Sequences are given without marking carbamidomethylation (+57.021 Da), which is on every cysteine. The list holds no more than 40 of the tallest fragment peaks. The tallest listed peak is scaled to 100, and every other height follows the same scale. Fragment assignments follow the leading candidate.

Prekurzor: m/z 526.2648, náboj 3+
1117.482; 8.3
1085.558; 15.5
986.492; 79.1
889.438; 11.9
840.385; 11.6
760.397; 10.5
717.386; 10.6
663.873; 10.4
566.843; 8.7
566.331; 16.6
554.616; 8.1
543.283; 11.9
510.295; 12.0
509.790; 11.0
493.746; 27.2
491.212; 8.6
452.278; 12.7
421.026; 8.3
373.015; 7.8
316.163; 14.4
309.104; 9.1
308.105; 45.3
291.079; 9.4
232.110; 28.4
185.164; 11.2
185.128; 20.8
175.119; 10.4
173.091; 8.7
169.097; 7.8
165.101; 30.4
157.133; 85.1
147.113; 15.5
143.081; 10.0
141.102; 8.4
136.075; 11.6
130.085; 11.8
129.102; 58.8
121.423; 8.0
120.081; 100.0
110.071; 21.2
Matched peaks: 110.071 is imm. H, 120.081 is imm. F, 129.102 is y1-H2O, 130.085 is y1-NH3, 147.113 is y1, 157.133 is a2, 185.128 is b2, 308.105 is internal FC, 493.746 is y8^2+, 543.283 is y9^2+, 760.397 is y6, 889.438 is y7, 986.492 is y8, 1085.558 is y9
Peptide candidates:
1. AIFCVPEHFSIEK (confidence 99%)
Modifications: only the fixed ones | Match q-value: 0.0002 | Species: Bacillus atrophaeus | Observed mass: 1575.773 Da | Order taken from the database: A1-I2, F3-C4, H8-E12

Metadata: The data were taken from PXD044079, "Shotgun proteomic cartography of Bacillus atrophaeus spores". The biological material was derived from Bacillus atrophaeus ATCC 9372. The sample: strain: ATCC 9372; material: spores; extract: SDS-PAGE single band, trypsin digest. The digesting enzyme was trypsin. MS used: Q Exactive HF.